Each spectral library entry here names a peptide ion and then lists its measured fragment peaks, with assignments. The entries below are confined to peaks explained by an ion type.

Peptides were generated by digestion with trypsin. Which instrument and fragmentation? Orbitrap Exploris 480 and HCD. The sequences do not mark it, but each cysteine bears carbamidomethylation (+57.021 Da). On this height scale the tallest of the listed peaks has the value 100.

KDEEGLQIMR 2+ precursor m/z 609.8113
158.092 = 2.9 [y1-NH3], 175.119 = 21.7 [y1], 226.119 = 11.1 [b2-H2O]
227.103 = 8.3 [b2-NH3], 244.129 = 10.9 [b2], 245.077 = 3.1 [internal-DE]
289.133 = 3.8 [y2-NH3], 306.160 = 8.4 [y2], 355.161 = 4.8 [b3-H2O]
356.145 = 2.9 [b3-NH3], 373.171 = 4.2 [b3], 419.243 = 8.2 [y3]
502.214 = 2.7 [b4], 547.302 = 13.8 [y4], 600.806 = 5.6 [parent-H2O^2]
601.299 = 16.2 [parent-NH3^2], 660.386 = 7.7 [y5], 717.407 = 48.3 [y6]
800.377 = 3.4 [b7], 828.440 = 2.6 [y7-H2O], 846.449 = 32.3 [y7]
957.482 = 6.3 [y8-H2O], 975.492 = 53.1 [y8], 1072.510 = 4.1 [y9-H2O]
1073.499 = 5.1 [y9-NH3], 1090.519 = 100.0 [y9]
Confidence: secure

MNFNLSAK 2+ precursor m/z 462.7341
120.081 = 100.0 [imm. F], 129.102 = 12.8 [y1-H2O], 130.086 = 5.0 [y1-NH3]
147.113 = 12.0 [y1], 201.124 = 4.5 [y2-NH3], 218.150 = 3.4 [y2]
229.065 = 4.3 [b2-NH3], 246.091 = 5.4 [b2], 305.183 = 10.5 [y3]
418.265 = 6.0 [y4], 532.308 = 5.0 [y5], 679.377 = 11.8 [y6]
776.394 = 5.2 [y7-NH3], 793.421 = 12.1 [y7]
Confidence: secure

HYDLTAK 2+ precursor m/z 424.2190
110.071 = 62.3 [imm. H], 129.102 = 100.0 [y1-H2O], 130.086 = 22.4 [y1-NH3]
136.076 = 8.3 [imm. Y], 147.113 = 26.8 [y1], 218.150 = 5.4 [y2]
273.135 = 13.4 [a2], 301.130 = 16.6 [b2], 319.197 = 6.2 [y3]
529.241 = 6.5 [b4], 547.309 = 8.0 [y5], 612.277 = 5.9 [b5-H2O]
710.372 = 10.9 [y6]
Confidence: secure

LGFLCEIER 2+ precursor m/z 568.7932
120.081 = 100.0 [imm. F], 143.118 = 9.6 [a2], 175.119 = 22.7 [y1]
706.318 = 17.6 [y5], 819.403 = 11.2 [y6], 1023.487 = 12.8 [y8]
Confidence: secure

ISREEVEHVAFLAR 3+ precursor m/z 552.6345
110.071 = 100.0 [imm. H], 120.081 = 28.1 [imm. F], 173.129 = 9.5 [a2]
175.119 = 24.8 [y1], 201.124 = 8.5 [b2], 407.240 = 9.0 [y7^2]
490.744 = 47.4 [b8^2], 506.309 = 18.8 [y4], 540.279 = 7.6 [b9^2]
575.796 = 7.1 [b10^2], 577.346 = 84.7 [y5], 615.310 = 12.3 [b5]
676.414 = 41.0 [y6], 714.379 = 11.5 [b6], 813.474 = 8.1 [y7]
815.424 = 12.7 [a7], 843.419 = 72.7 [b7], 980.480 = 9.8 [b8]
Confidence: secure

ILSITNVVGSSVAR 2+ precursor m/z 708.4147
143.118 = 10.0 [internal-VA-CO], 171.113 = 9.3 [internal-VA], 173.128 = 30.2 [internal-LS-CO]
175.119 = 29.1 [y1], 199.181 = 55.6 [a2], 201.123 = 21.0 [internal-LS]
215.139 = 10.0 [internal-IT], 216.098 = 7.8 [internal-TN], 227.176 = 38.7 [b2]
296.197 = 35.6 [b3-H2O], 314.208 = 27.6 [b3], 315.167 = 8.2 [internal-TNV]
519.291 = 7.7 [y5], 576.310 = 59.8 [y6], 643.360 = 8.7 [y13-NH3^2]
675.378 = 96.8 [y7], 774.447 = 26.4 [y8], 888.490 = 53.4 [y9]
989.537 = 100.0 [y10], 1084.620 = 7.4 [y11-H2O], 1102.623 = 18.0 [y11]
1189.654 = 77.8 [y12]
Confidence: secure